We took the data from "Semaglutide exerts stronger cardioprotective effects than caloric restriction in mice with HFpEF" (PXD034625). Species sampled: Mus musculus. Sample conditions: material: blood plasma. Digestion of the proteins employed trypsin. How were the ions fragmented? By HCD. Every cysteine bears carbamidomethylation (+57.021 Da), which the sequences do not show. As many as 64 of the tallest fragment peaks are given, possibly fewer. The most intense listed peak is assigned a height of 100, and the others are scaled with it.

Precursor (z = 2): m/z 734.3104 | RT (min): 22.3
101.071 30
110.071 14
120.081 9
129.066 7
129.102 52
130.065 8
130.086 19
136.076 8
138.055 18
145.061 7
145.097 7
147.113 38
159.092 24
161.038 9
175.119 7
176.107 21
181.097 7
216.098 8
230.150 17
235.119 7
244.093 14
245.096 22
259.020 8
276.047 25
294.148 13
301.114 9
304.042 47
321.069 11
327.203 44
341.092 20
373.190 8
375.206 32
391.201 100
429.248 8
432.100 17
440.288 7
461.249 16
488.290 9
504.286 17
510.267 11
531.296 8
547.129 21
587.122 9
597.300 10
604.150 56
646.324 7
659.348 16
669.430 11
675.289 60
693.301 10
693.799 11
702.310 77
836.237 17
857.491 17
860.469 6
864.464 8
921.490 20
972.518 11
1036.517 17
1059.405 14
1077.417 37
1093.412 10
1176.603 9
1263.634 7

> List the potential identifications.
1. CCQ[-17.0265]DGMTKLPM[+15.9949]K | high, 90%

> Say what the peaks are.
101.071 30 none
110.071 14 none
120.081 9 none
129.066 7 none
129.102 52 y1-H2O
130.065 8 none
130.086 19 y1-NH3
136.076 8 none
138.055 18 none
145.061 7 none
145.097 7 none
147.113 38 y1
159.092 24 none
161.038 9 none
175.119 7 none
176.107 21 none
181.097 7 none
216.098 8 none
230.150 17 y2-CH4SO
235.119 7 none
244.093 14 none
245.096 22 none
259.020 8 none
276.047 25 none
294.148 13 y2
301.114 9 none
304.042 47 none
321.069 11 b2
327.203 44 y3-CH4SO
341.092 20 none
373.190 8 y3-H2O
375.206 32 none
391.201 100 y3
429.248 8 y8-CH4SO²⁺
432.100 17 b3
440.288 7 y4-CH4SO
461.249 16 y8²⁺
488.290 9 none
504.286 17 y4
510.267 11 none
531.296 8 none
547.129 21 b4
587.122 9 b5-NH3
597.300 10 none
604.150 56 b5
646.324 7 none
659.348 16 none
669.430 11 y6-CH4SO
675.289 60 none
693.301 10 none
693.799 11 none
702.310 77 parent-CH4SO²⁺
836.237 17 b7
857.491 17 y8-CH4SO
860.469 6 none
864.464 8 y7
921.490 20 y8
972.518 11 y9-CH4SO
1036.517 17 y9
1059.405 14 b9-H2O
1077.417 37 b9
1093.412 10 none
1176.603 9 none
1263.634 7 none

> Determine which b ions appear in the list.
b2, b3, b4, b5, b7 and b9.